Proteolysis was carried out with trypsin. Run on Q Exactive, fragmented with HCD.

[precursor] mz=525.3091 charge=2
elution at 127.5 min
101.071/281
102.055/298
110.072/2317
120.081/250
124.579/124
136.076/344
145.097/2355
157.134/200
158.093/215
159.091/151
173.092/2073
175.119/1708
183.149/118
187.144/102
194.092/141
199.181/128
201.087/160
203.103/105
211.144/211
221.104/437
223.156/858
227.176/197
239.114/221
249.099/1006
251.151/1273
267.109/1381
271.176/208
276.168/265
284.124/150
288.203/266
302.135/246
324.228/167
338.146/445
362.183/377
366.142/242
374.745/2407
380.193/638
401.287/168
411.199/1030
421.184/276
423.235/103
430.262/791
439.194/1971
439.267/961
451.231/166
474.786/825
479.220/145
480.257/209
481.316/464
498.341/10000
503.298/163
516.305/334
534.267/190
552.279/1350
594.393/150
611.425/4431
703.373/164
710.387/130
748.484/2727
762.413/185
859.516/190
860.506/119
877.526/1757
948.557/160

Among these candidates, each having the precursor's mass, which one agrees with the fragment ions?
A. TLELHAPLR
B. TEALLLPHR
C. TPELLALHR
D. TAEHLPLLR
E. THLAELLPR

Option D. Ion matches (b and y): 5 for A, 6 for B, 3 for C, 16 for D and 7 for E.

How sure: firm, 99%
Fragment ions:
  175.12 y1
  288.20 y2
  401.29 y3
  498.34 y4
  611.43 y5
  748.48 y6
  374.75 y6^2
  877.53 y7
  439.27 y7^2
  948.56 y8
  474.79 y8^2
  173.09 b2
  302.14 b3
  439.19 b4
  552.28 b5
  762.41 b7
  158.09 y1-NH3
  271.18 y2-NH3
  481.32 y4-NH3
  594.39 y5-NH3
  859.52 y7-H2O
  860.51 y7-NH3
  430.26 y7-H2O^2
  284.12 b3-H2O
  421.18 b4-H2O
  534.27 b5-H2O
  145.10 a2
  411.20 a4
  516.31 precursor-H2O^2
  183.15 internal LP-CO
  199.18 internal LL-CO
  201.09 internal AE
  211.14 internal LP
  223.16 internal HL-CO
  227.18 internal LL
  239.11 internal EH-CO
  249.10 internal EH-H2O
  251.15 internal HL
  267.11 internal EH
  324.23 internal LPL
  338.15 internal AEH
  362.18 internal EHL-H2O
  380.19 internal EHL
  451.23 internal AEHL
  102.06 Imm-E
  110.07 Imm-H